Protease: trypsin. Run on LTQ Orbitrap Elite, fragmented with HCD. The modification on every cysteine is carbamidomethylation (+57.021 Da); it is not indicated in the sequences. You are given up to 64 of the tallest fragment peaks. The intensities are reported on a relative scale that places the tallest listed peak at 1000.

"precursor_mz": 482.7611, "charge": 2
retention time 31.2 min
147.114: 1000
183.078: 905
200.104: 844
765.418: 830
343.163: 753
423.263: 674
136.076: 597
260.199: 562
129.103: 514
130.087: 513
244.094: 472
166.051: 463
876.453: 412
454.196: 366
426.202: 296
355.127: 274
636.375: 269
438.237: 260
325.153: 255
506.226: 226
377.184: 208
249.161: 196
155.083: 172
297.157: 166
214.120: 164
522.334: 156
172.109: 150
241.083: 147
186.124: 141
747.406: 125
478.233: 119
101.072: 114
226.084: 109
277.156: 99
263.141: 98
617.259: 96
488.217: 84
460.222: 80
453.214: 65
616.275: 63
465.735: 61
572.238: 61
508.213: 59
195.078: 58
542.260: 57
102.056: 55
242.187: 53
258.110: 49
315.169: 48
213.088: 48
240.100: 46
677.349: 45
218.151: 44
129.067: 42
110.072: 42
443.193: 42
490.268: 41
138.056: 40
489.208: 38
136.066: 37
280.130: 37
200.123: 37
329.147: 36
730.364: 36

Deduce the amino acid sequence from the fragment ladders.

The precursor at m/z 482.7611 with charge 2+ has a neutral mass of 963.508 Da.

y-ion ladder, read starting at the C-terminus, from H2O plus a proton (19.018):
y1 147.114: +128.096 = K
y2 260.199: +113.085 = L/I
y3 423.263: +163.064 = Y
y4 522.334: +99.071 = V
y5 636.375: +114.041 = N
y6 765.418: +129.043 = E
How far from the last y ion to MH+? 199.10 = a mass that would fit A + Q

Here is the b series, read from the N-terminus and starting from a proton (1.007):
b2 200.104: +199.097 = a mass that would fit A + Q
b3 329.147: +129.043 = E
b4 443.193: +114.046 = N
b5 542.260: +99.067 = V
From the final b ion to the whole peptide (MH+ minus water): 404.24 = a gap, left open

Partial sequence: <199.097>ENVYLK. Read L as L or I.

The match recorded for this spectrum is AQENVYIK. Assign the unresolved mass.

Gap 199.097 -> AQ (199.096)
Whole peptide: calculated 963.503 Da, measured 963.508.

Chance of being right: 99%
Annotated peaks:
- 147.11: y(1) +K
- 260.20: y(2) +I
- 423.26: y(3) +Y
- 522.33: y(4) +V
- 636.38: y(5) +N
- 765.42: y(6) +E
- 200.10: b(2) +AQ
- 329.15: b(3) +E
- 443.19: b(4) +N
- 542.26: b(5) +V
- 129.10: y(1)-18
- 130.09: y(1)-17
- 242.19: y(2)-18
- 747.41: y(6)-18
- 876.45: y(7)-17
- 438.24: y(7)-18^2+
- 183.08: b(2)-17
- 172.11: a(2)
- 186.12: NV-28 internal
- 214.12: NV internal
- 226.08: EN-18 internal
- 240.10: QE-18 internal
- 244.09: EN internal
- 249.16: YI-28 internal
- 258.11: QE internal
- 263.14: VY internal
- 277.16: YI internal
- 325.15: ENV-18 internal
- 343.16: ENV internal
- 377.18: NVY internal
- 490.27: NVYI internal
- 506.23: ENVY internal
- 101.07: immonium Q
- 102.06: immonium E
- 136.08: immonium Y